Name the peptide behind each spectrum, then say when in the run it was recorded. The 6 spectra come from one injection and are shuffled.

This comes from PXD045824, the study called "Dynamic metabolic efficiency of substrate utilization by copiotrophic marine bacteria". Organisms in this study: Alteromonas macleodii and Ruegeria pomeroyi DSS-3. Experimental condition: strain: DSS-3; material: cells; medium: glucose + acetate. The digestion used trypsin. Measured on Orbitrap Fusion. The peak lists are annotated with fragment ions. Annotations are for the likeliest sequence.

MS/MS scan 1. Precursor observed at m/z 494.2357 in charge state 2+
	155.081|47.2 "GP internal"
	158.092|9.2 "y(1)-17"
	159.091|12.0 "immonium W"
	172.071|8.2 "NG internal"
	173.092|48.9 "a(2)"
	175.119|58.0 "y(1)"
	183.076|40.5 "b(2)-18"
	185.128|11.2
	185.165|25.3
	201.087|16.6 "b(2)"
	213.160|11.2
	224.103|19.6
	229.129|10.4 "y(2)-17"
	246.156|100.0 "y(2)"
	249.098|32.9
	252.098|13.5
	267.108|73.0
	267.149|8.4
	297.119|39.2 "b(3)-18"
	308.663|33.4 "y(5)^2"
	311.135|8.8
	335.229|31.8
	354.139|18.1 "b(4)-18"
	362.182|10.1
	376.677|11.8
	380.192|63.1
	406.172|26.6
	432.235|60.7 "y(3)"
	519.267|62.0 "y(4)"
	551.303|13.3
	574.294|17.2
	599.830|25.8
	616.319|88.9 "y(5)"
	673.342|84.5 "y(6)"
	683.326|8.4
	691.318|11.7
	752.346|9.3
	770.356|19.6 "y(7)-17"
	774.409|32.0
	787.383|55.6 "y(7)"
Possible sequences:
#1 EANGPSWAR [0.99]
Elution time: 45.5 minutes

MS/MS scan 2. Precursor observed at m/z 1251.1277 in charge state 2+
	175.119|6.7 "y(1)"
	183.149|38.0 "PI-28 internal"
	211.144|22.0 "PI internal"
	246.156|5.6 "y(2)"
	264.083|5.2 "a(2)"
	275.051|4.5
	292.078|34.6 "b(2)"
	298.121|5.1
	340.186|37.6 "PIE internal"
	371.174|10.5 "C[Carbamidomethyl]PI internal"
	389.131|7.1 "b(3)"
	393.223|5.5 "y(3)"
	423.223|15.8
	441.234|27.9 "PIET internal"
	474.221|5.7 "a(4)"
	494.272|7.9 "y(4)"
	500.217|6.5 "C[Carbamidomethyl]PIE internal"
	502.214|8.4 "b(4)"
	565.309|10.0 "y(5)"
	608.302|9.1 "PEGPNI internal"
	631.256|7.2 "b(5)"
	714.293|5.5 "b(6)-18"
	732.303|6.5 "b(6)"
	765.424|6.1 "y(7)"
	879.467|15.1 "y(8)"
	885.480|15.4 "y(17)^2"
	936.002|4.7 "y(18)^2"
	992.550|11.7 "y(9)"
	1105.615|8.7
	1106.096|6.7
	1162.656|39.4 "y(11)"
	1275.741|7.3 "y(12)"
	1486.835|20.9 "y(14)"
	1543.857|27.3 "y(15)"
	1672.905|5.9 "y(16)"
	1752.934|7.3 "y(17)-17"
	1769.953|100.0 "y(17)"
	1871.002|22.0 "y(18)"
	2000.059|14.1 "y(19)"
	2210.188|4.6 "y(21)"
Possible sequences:
#1 MC[Carbamidomethyl]PIETPEGPNIGLINSLATFAR [0.99]
Elution time: 133.4 minutes

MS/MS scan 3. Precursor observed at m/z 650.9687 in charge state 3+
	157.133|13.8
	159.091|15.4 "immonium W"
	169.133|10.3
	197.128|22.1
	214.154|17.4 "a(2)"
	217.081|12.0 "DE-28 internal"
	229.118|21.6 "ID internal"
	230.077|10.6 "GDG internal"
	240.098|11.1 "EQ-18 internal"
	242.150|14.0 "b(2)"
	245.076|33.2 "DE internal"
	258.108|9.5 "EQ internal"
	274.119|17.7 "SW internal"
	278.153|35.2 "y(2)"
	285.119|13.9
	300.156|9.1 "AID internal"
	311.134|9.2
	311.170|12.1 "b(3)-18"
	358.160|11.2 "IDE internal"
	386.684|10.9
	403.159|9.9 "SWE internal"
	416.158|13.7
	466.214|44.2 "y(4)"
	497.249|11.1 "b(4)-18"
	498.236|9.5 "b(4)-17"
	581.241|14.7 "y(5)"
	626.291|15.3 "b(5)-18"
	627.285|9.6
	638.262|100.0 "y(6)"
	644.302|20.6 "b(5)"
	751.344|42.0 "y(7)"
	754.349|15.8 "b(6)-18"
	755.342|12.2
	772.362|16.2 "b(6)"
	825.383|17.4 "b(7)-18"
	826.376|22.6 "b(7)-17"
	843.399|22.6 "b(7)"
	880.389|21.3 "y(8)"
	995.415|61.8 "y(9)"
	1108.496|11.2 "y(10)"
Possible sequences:
#1 QISWEQAIDEIGDGMMK [0.99]
Elution time: 136.0 minutes

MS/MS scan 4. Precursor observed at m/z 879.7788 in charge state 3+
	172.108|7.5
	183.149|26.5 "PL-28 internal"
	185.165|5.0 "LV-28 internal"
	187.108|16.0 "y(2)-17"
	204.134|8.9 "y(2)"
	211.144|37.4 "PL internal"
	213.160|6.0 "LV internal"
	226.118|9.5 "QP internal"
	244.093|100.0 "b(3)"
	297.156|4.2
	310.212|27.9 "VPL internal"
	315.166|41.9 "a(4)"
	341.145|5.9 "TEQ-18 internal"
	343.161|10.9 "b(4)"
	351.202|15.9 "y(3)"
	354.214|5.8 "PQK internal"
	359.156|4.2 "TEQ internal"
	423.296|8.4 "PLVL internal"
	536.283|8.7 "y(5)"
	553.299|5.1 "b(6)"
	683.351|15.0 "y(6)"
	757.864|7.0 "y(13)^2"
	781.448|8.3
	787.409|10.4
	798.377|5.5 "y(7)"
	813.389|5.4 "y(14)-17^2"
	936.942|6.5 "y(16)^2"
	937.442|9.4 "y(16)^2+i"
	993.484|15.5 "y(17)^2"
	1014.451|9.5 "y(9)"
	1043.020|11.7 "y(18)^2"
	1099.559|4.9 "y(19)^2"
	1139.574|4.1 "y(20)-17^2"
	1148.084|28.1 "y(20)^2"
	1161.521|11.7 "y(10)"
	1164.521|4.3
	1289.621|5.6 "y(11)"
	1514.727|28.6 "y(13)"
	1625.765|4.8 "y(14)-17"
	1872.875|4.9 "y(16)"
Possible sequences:
#1 AGDVPLVLTEQPQKFSEDFGQFGK [0.99]
Elution time: 114.6 minutes

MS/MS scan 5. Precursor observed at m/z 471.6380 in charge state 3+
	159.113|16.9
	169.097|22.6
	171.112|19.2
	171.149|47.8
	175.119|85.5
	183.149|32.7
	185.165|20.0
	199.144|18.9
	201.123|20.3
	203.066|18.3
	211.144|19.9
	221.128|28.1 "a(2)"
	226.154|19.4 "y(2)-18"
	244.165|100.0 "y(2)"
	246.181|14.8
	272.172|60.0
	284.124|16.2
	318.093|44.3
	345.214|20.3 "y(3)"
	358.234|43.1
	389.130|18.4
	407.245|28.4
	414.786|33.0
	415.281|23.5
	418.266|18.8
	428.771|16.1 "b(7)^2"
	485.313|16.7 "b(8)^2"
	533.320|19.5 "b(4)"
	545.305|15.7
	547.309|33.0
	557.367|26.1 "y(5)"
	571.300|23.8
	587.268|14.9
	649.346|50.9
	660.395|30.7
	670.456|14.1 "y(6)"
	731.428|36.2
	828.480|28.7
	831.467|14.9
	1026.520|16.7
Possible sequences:
#1 TFRKPLILVTPK [0.99]
Elution time: 66.4 minutes

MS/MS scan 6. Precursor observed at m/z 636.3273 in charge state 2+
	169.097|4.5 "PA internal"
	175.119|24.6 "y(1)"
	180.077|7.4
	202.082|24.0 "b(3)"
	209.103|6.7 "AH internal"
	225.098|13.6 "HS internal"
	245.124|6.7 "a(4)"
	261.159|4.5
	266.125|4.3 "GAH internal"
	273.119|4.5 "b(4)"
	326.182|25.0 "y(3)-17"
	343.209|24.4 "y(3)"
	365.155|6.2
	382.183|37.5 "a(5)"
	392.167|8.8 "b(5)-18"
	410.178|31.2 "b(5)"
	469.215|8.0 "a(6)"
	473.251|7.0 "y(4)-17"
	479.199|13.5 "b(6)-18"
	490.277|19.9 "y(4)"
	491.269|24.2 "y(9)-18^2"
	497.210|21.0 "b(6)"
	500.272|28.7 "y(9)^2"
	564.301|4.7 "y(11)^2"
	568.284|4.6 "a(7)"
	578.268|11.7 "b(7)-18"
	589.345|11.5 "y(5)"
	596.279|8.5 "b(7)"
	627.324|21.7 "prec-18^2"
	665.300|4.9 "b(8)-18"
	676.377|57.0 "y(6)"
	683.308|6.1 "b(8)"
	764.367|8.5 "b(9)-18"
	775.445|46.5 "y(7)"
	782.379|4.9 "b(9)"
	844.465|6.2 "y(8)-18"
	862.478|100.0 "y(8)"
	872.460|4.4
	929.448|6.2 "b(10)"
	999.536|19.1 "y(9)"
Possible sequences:
#1 SGGAHSVSVFPAR [0.99]
Elution time: 50.7 minutes